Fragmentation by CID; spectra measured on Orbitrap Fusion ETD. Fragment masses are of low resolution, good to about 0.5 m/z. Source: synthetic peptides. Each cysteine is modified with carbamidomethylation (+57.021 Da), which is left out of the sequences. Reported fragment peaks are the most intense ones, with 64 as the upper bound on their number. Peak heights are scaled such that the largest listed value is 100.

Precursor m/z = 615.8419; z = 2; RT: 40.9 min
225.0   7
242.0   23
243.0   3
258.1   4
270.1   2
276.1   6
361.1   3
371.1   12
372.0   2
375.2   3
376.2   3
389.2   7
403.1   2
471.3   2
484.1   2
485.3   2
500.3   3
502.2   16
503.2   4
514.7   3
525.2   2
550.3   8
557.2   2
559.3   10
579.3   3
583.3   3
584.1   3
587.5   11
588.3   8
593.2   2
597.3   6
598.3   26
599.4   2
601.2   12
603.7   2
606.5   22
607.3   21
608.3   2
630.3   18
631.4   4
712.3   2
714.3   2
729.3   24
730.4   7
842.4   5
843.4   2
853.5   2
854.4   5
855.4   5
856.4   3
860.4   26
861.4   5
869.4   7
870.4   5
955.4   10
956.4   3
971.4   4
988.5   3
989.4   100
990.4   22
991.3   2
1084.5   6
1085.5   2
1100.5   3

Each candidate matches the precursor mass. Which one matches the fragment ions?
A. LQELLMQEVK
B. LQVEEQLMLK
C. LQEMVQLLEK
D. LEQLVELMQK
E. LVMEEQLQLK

Answer C: LQEMVQLLEK. Count of matched b and y ions: 11 for A, 6 for B, 14 for C, 10 for D and 5 for E.

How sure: 99%
Assigned peaks: 225.0 b2-NH3; 242.0 b2; 258.1 y2-H2O; 276.1 y2; 371.1 b3; 372.0 b3 13C; 389.2 y3; 484.1 b4-H2O; 502.2 y4 or b4; 559.3 y9 2+; 601.2 b5; 606.5 precursor-H2O 2+; 630.3 y5; 631.4 y5 13C; 729.3 y6; 730.4 y6 13C; 860.4 y7; 861.4 y7 13C; 955.4 b8; 956.4 b8 13C; 971.4 y8-H2O; 989.4 y8; 990.4 y8 13C; 1084.5 b9; 1085.5 b9 13C; 1100.5 y9-NH3